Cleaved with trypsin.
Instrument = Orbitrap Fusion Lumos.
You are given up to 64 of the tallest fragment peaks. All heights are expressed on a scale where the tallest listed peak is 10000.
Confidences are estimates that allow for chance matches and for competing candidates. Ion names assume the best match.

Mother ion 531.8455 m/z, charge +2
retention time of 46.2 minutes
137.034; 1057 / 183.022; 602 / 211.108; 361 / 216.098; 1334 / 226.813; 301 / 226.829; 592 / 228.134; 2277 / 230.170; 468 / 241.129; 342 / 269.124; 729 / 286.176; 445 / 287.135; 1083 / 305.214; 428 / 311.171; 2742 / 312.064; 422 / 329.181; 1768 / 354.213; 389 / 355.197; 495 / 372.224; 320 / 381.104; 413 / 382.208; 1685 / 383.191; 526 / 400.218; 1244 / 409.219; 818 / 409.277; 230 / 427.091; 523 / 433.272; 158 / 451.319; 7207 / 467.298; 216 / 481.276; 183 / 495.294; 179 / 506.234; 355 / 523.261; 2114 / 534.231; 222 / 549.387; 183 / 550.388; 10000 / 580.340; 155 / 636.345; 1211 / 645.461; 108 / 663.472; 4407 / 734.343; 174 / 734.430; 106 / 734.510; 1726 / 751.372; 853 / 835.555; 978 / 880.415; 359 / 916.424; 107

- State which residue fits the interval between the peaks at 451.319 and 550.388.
  Measured gap 99.069 versus residue mass 99.068: a match to valine (V).

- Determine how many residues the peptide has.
  7 residues in total.

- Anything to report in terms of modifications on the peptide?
  Yes, list a TMTpro tag on K7.

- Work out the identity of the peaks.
  211.108 b2-NH3+ | 216.098 internal NT | 228.134 b2+ | 269.124 internal NTA-H2O | 286.176 internal TAI | 287.135 internal NTA | 305.214 intact tag | 311.171 b3-H2O+ | 329.181 b3+ | 372.224 a4+ | 382.208 b4-H2O+ | 383.191 b4-NH3+ | 400.218 b4+ | 409.277 y5-H2O++ | 451.319 y1+ | 495.294 b5-H2O+ | 550.388 y2+ | 645.461 y3-H2O+ | 663.472 y3+ | 734.510 y4+ | 835.555 y5+

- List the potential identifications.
  INTAIVK[+304.2071], probability 98%

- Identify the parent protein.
  Large ribosomal subunit protein uL29 (rpmC, Q6MJ22), residues 53 to 59.